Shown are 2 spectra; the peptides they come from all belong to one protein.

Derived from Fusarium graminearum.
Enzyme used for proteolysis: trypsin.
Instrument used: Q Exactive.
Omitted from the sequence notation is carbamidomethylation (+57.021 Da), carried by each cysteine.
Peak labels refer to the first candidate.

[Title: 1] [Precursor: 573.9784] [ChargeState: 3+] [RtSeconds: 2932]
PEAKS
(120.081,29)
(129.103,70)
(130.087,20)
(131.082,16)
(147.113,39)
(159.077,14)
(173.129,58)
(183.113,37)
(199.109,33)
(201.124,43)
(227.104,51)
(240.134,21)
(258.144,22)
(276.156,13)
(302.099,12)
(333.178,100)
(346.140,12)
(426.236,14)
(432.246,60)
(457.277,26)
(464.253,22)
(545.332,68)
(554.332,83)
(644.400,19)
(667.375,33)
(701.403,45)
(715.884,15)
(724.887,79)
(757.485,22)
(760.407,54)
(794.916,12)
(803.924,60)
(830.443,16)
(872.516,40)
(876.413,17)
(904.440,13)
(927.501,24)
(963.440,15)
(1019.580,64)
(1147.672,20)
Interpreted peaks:
y1 +K: 147.113
y2 +E: 276.156
y3 +G: 333.178
y4 +V: 432.246
y5 +L: 545.332
y6 +V: 644.400
y7 +L: 757.485
y8 +D: 872.516
y9 +F: 1019.580
y10 +K: 1147.672
y12²⁺ +GE: 667.375
y13²⁺ +N[+0.9840]: 724.887
y14²⁺ +A: 760.407
y15²⁺ +S: 803.924
b2 +LS: 201.124
b9: 963.440
y1-H2O: 129.103
y1-NH3: 130.087
y2-H2O: 258.144
y13-H2O²⁺: 715.884
y15-H2O²⁺: 794.916
b2-H2O: 183.113
a2: 173.129
int SA-CO: 131.082
int SA: 159.077
int N[+0.9840]GE: 302.099
imm(F): 120.081
Candidates, best first: {"LSAN[+0.9840]GEKFDLVLVGEK": "very high"}

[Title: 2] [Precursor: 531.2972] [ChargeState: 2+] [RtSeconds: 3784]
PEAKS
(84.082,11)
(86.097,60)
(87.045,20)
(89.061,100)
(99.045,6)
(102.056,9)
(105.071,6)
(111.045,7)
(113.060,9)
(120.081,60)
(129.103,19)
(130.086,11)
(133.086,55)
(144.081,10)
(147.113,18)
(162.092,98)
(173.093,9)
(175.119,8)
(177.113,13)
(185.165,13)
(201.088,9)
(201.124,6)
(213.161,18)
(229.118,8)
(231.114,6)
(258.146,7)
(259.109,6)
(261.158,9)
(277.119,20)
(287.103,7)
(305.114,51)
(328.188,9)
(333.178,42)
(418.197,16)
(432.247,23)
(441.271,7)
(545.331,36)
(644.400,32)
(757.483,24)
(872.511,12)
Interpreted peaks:
y1 +K: 147.113
y3 +GE: 333.178
y4 +V: 432.247
y5 +L: 545.331
y6 +V: 644.400
y7 +L: 757.483
y8 +D: 872.511
b2 +[+42.0106]-FD: 305.114
b3 +L: 418.197
y1-H2O: 129.103
y1-NH3: 130.086
y2-H2O: 258.146
b2-H2O: 287.103
a1: 162.092
a2: 277.119
int LV-CO: 185.165
int DL-CO: 201.124
int LV: 213.161
int DL: 229.118
int DLV: 328.188
int DLVL: 441.271
imm(K-NH3): 84.082
imm(L/I): 86.097
imm(E): 102.056
imm(F): 120.081
Candidates, best first: {"[+42.0106]-FDLVLVGEK": "high"}

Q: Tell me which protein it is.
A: ATP synthase subunit gamma (FUG_LOCUS477332, A0A2H3FVI6, Gibberella zeae).

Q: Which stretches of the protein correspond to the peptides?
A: LSANGEKFDLVLVGEK (123-138), FDLVLVGEK (130-138).

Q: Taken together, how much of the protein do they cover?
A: The protein has 301 residues and they cover 16 of them (5%).